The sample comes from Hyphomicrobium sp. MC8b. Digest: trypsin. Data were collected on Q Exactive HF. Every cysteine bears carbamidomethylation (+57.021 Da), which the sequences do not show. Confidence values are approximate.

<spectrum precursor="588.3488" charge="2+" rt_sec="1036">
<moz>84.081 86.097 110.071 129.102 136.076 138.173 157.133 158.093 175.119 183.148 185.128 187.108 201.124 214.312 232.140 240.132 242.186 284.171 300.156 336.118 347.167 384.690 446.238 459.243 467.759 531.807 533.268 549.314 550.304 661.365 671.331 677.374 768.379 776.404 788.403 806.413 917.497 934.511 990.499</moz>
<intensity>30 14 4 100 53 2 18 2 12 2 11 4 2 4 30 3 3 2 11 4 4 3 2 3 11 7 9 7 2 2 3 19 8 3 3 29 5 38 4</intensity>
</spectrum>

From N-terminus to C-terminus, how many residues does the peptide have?
A total of 9 residues.

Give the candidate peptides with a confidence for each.
LKKEQFNLR
Estimated confidence: 0.99
Could also be: none in contention

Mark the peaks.
y1 (175.119) | y4 (549.314) | y5 (677.374) | y6 (806.413) | y7 (934.511) | y7++ (467.759) | y8++ (531.807) | b2 (242.186) | y1-NH3 (158.093) | y6-H2O (788.403) | y7-NH3++ (459.243) | int(KEQF) (533.268) | immonium K-NH3 (84.081) | immonium L/I (86.097)

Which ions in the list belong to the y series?
y1, y4, y5, y6, y7 and y8.